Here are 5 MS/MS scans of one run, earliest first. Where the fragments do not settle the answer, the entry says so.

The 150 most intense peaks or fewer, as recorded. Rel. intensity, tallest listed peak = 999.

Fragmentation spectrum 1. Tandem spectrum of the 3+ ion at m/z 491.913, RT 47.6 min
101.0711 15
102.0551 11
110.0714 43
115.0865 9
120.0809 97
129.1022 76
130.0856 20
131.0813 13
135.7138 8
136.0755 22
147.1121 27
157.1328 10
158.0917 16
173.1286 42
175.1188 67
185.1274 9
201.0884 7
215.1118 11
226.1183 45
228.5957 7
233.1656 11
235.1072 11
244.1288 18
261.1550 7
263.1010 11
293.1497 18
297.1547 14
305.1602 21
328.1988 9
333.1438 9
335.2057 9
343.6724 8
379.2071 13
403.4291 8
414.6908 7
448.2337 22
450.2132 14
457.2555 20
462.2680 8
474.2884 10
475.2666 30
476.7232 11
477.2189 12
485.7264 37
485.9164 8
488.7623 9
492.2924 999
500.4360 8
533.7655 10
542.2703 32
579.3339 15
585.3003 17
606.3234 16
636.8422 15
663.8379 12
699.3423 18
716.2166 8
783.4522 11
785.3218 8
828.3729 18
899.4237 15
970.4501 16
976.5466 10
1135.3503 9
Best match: FDKLAAENHC[Carbamidomethyl]LR
ID confidence: near certain
Other contenders: none close
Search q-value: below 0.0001
Peaks accounted for:
175.1188 y1+
448.2337 y3+
585.3003 y4+
293.1497 y4++
699.3423 y5+
828.3729 y6+
414.6908 y6++
899.4237 y7+
450.2132 y7++
970.4501 y8+
485.7264 y8++
542.2703 y9++
606.3234 y10++
663.8379 y11++
263.1010 b2+
158.0917 y1-NH3+
476.7232 y8-H2O++
477.2189 y8-NH3++
533.7655 y9-NH3++
244.1288 b4-NH3++
235.1072 a2+
485.9164 prec-H2O+++
157.1328 internal-LA-CO
185.1274 internal-LA
201.0884 internal-AE
102.0551 E immonium
110.0714 H immonium
120.0809 F immonium

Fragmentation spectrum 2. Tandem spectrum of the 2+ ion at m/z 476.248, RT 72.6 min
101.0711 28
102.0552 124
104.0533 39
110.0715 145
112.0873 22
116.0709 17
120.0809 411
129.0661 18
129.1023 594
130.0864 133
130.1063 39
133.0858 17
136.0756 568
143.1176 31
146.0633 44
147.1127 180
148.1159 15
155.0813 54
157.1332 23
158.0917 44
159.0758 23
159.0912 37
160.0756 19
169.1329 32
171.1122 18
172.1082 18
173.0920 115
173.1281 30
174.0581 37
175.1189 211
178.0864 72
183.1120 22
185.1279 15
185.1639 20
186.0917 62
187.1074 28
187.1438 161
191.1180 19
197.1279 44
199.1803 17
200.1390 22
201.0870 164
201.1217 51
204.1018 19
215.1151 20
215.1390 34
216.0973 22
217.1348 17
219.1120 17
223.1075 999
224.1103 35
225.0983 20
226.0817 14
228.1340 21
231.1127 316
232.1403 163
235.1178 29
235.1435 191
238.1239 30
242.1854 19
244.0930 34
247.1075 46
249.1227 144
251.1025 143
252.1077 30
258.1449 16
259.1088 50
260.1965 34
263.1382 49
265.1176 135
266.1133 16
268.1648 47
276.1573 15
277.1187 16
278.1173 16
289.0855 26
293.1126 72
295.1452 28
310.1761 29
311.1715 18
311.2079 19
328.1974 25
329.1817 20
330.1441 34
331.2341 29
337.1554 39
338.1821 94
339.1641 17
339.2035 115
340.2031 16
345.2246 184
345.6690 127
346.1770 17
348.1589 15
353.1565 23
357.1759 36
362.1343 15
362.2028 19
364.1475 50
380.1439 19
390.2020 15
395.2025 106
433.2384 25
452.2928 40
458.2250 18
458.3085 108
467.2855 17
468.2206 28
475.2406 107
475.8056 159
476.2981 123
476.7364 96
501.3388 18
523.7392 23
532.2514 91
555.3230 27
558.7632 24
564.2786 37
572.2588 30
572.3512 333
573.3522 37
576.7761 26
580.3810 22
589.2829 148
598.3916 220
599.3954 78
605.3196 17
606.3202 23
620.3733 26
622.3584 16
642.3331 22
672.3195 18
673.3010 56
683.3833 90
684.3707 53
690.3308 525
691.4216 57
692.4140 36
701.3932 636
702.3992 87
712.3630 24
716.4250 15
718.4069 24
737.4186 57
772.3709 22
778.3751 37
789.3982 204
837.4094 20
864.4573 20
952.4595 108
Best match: SYENLLGR
ID confidence: near certain
Other contenders: none close
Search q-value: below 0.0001
Species: Mus musculus
Peaks accounted for:
175.1189 y1+
232.1403 y2+
345.2246 y3+
458.3085 y4+
572.3512 y5+
701.3932 y6+
864.4573 y7+
251.1025 b2+
380.1439 b3+
158.0917 y1-NH3+
215.1151 y2-NH3+
328.1974 y3-NH3+
555.3230 y5-NH3+
683.3833 y6-H2O+
684.3707 y6-NH3+
362.1343 b3-H2O+
223.1075 a2+
339.1641 internal-ENL-H2O
357.1759 internal-ENL
102.0552 E immonium
112.0873 R-NH3 immonium
136.0756 Y immonium
224.1103 a2+ iso1
252.1077 b2+ iso1
573.3522 y5+ iso1
702.3992 y6+ iso1
Probable co-eluting peptide: EFAEYVTNHYR (3+, m/z 476.89): b2+ 277.1187, y2+ 338.1821, y3+ 475.2406, y4+ 589.2829, y5+ 690.3308, y6+ 789.3982, y7+ 952.4595

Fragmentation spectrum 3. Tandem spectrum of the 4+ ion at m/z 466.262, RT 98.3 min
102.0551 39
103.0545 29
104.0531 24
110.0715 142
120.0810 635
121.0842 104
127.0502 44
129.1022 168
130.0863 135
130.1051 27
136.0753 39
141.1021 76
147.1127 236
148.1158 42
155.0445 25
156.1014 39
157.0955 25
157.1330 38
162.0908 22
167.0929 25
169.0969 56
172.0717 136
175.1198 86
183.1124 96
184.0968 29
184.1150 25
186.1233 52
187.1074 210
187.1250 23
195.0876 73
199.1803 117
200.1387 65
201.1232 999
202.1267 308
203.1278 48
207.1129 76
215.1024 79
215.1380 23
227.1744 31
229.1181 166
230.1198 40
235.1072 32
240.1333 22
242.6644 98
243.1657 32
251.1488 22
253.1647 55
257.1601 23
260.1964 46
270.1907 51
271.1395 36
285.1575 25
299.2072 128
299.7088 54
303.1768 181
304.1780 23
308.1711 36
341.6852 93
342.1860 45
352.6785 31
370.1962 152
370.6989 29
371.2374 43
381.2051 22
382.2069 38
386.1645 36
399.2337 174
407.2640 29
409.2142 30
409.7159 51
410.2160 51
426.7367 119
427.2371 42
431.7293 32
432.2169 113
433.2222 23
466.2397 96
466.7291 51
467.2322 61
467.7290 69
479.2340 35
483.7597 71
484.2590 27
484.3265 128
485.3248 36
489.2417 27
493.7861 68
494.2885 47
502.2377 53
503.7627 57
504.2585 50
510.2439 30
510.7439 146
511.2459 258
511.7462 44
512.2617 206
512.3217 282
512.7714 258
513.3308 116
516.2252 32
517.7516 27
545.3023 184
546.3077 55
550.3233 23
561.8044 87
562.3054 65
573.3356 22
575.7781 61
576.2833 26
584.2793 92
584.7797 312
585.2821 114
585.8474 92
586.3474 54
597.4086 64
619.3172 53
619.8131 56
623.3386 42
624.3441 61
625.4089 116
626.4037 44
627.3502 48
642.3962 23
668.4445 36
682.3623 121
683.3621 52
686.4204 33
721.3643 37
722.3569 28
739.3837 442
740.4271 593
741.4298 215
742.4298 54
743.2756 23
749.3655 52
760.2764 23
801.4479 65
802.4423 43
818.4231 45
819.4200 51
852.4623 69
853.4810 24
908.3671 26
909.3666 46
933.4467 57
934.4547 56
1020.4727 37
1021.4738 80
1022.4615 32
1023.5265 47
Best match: LRELLDVGNIGHLEQR
ID confidence: near certain
Other contenders: none close
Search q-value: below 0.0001
Species: Mus musculus
Peaks accounted for:
175.1198 y1+
303.1768 y2+
432.2169 y3+
545.3023 y4+
682.3623 y5+
341.6852 y5++
739.3837 y6+
370.1962 y6++
852.4623 y7+
426.7367 y7++
483.7597 y8++
1023.5265 y9+
512.2617 y9++
561.8044 y10++
619.3172 y11++
270.1907 b2+
399.2337 b3+
512.3217 b4+
625.4089 b5+
740.4271 b6+
721.3643 y6-H2O+
722.3569 y6-NH3+
503.7627 y9-NH3++
253.1647 b2-NH3+
382.2069 b3-NH3+
371.2374 a3+
484.3265 a4+
597.4086 a5+
271.1395 internal-VGN
285.1575 internal-GNI
308.1711 internal-IGH
386.1645 internal-DVGN
102.0551 E immonium
110.0715 H immonium
304.1780 y2+ iso1
342.1860 y5++ iso1
370.6989 y6++ iso1
427.2371 y7++ iso1
433.2222 y3+ iso1
484.2590 y8++ iso1
546.3077 y4+ iso1
562.3054 y10++ iso1
619.8131 y11++ iso1
683.3621 y5+ iso1
741.4298 b6+ iso1
742.4298 b6+ iso2

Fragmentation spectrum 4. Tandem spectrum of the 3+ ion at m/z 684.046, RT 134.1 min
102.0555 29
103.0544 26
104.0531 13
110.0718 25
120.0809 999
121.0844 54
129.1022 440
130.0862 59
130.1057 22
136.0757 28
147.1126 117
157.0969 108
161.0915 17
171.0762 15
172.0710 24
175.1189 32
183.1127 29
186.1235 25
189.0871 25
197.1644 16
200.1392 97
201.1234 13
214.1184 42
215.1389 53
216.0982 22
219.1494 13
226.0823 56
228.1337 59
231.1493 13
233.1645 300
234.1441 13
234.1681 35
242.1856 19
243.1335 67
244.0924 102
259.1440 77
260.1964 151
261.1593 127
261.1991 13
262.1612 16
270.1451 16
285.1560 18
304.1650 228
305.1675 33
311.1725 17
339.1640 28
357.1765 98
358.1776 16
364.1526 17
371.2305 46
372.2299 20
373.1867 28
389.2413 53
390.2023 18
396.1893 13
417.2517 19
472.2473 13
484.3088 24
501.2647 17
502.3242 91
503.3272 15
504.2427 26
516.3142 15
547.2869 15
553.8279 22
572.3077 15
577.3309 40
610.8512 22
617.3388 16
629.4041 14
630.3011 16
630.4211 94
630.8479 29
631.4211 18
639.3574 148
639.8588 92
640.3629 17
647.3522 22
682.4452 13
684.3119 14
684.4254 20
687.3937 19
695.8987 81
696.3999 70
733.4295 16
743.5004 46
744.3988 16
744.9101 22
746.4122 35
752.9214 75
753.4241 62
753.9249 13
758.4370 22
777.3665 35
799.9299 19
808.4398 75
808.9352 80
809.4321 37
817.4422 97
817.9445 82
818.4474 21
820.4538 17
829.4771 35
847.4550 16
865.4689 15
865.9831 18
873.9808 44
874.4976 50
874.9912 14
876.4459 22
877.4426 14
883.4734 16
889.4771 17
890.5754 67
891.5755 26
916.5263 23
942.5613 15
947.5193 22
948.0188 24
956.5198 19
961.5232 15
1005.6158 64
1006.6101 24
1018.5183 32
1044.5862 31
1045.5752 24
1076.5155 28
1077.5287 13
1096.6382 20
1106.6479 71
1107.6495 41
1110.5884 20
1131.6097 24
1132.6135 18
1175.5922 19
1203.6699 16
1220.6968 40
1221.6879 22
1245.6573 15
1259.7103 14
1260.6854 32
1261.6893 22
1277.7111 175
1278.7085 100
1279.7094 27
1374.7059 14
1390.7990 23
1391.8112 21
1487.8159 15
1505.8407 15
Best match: GVFLENLGNTDFIKLELK
ID confidence: near certain
Other contenders: none close
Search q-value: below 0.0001
Species: Mus musculus
Peaks accounted for:
147.1126 y1+
260.1964 y2+
389.2413 y3+
502.3242 y4+
630.4211 y5+
743.5004 y6+
890.5754 y7+
1005.6158 y8+
1106.6479 y9+
553.8279 y9++
1220.6968 y10+
610.8512 y10++
1277.7111 y11+
639.3574 y11++
1390.7990 y12+
695.8987 y12++
752.9214 y13++
817.4422 y14++
873.9808 y15++
947.5193 y16++
157.0969 b2+
304.1650 b3+
417.2517 b4+
130.0862 y1-NH3+
242.1856 y2-H2O+
371.2305 y3-H2O+
484.3088 y4-H2O+
1203.6699 y10-NH3+
1259.7103 y11-H2O+
1260.6854 y11-NH3+
630.8479 y11-NH3++
687.3937 y12-NH3++
1487.8159 y13-NH3+
744.3988 y13-NH3++
808.4398 y14-H2O++
865.4689 y15-NH3++
129.1022 a2+
172.0710 internal-GN
200.1392 internal-NL-CO
215.1389 internal-LE-CO
216.0982 internal-NT
226.0823 internal-EN-H2O
228.1337 internal-NL
233.1645 internal-FL-CO
243.1335 internal-LE
244.0924 internal-EN
261.1593 internal-FL
285.1560 internal-NLG
339.1640 internal-LEN-H2O
357.1765 internal-LEN
364.1526 internal-TDF
390.2023 internal-FLE
504.2427 internal-FLEN
102.0555 E immonium
120.0809 F immonium
121.0844 F immonium iso1
130.1057 a2+ iso1
234.1681 internal-FL-CO iso1
261.1991 y2+ iso1
262.1612 internal-FL iso1
305.1675 b3+ iso1
358.1776 internal-LEN iso1
372.2299 y3-H2O+ iso1
503.3272 y4+ iso1
631.4211 y5+ iso1
639.8588 y11++ iso1
640.3629 y11++ iso2
696.3999 y12++ iso1
753.4241 y13++ iso1
753.9249 y13++ iso2
808.9352 y14-H2O++ iso1
809.4321 y14-H2O++ iso2
817.9445 y14++ iso1
818.4474 y14++ iso2
891.5755 y7+ iso1
948.0188 y16++ iso1
1006.6101 y8+ iso1
1107.6495 y9+ iso1
1261.6893 y11-NH3+ iso1
1278.7085 y11+ iso1
1279.7094 y11+ iso2
1391.8112 y12+ iso1

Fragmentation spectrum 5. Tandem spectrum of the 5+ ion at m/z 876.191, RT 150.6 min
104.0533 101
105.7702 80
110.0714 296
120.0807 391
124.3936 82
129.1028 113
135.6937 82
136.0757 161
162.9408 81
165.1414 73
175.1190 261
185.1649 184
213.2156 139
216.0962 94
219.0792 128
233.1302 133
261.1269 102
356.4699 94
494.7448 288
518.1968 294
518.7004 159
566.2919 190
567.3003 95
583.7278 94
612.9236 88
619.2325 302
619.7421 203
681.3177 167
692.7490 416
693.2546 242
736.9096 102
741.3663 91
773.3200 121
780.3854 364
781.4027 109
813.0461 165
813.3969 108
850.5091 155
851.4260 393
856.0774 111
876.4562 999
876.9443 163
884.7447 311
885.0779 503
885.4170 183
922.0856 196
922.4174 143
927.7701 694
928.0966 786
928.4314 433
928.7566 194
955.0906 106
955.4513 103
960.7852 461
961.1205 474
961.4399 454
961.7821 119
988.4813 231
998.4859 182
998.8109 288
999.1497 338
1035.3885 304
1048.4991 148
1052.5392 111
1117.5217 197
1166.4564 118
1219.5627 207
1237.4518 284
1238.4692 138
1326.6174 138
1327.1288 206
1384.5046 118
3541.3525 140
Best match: ELHDMFM[Oxidation]DMAM[Oxidation]LVESQGEMIDRIEYNVEHAVDYVER
ID confidence: likely
Other contenders: ELHDM[Oxidation]FMDMAM[Oxidation]LVESQGEMIDRIEYNVEHAVDYVER (long shot)
The fragments leave the site open.
Species: Mus musculus
Peaks accounted for for the first candidate:
175.1190 y1+
566.2919 y4+
681.3177 y5+
780.3854 y6+
851.4260 y7+
988.4813 y8+
494.7448 y8++
1117.5217 y9+
813.0461 y20+++
1326.6174 y22++
884.7447 y22+++
927.7701 y23+++
960.7852 y24+++
998.4859 y25+++
773.3200 b6+
1035.3885 b8+
518.1968 b8++
583.7278 b9++
1237.4518 b10+
619.2325 b10++
1384.5046 b11+
692.7490 b11++
216.0962 internal-SQ
219.0792 internal-AM[Oxidation]
233.1302 internal-M[Oxidation]L-CO
261.1269 internal-M[Oxidation]L
104.0533 M immonium
110.0714 H immonium
120.0807 F immonium
136.0757 Y immonium
518.7004 b8++ iso1
567.3003 y4+ iso1
693.2546 b11++ iso1
885.0779 y22+++ iso1
885.4170 y22+++ iso2
928.0966 y23+++ iso1
928.4314 y23+++ iso2
961.1205 y24+++ iso1
1327.1288 y22++ iso1

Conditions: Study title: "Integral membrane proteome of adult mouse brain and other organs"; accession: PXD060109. Organism of origin: Mus musculus. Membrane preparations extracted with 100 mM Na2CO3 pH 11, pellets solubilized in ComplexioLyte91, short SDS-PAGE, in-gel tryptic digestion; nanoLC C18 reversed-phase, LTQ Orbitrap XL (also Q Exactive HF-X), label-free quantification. Sample conditions: genotype: wild type; material: forebrain; extract: integral membrane fraction (carbonate-extracted); time: adult. Digested with trypsin.